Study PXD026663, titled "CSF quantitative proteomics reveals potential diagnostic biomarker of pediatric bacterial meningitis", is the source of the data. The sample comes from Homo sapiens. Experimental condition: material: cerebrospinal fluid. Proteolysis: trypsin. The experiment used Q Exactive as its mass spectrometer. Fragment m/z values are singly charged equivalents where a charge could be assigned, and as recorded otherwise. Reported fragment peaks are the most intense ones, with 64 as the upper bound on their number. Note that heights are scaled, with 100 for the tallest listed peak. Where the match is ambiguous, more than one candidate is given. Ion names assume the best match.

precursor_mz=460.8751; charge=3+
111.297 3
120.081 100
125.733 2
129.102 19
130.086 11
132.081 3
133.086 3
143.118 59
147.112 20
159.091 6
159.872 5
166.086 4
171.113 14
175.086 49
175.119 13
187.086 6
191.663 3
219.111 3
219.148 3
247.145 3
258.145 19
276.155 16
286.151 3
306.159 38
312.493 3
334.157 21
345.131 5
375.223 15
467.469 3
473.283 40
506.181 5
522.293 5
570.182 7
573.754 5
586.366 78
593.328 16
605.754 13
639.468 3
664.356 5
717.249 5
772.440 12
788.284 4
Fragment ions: F immonium = 120.08; y(1)-18 = 129.10; y(1)-17 = 130.09; a(2) = 143.12; y(1) = 147.11; b(2) = 171.11; internal FA = 219.11; internal FV-28 = 219.15; internal FV = 247.15; y(2)-18 = 258.15; y(2) = 276.16; y(3) = 375.22; b(5)-64 = 506.18; y(4) = 522.29; b(5) = 570.18; y(10)-64^2+ = 573.75; y(5) = 593.33; y(10)^2+ = 605.75; b(6) = 717.25; b(7) = 788.28
Top candidate: AVM[Oxidation]DDFAAFVEK with a sodium ion in place of a proton (+21.982 Da); the site is not settled, probability 90%
Protein match: Albumin (ALB, P02768)
Residues: 570-581
Taxon: Homo sapiens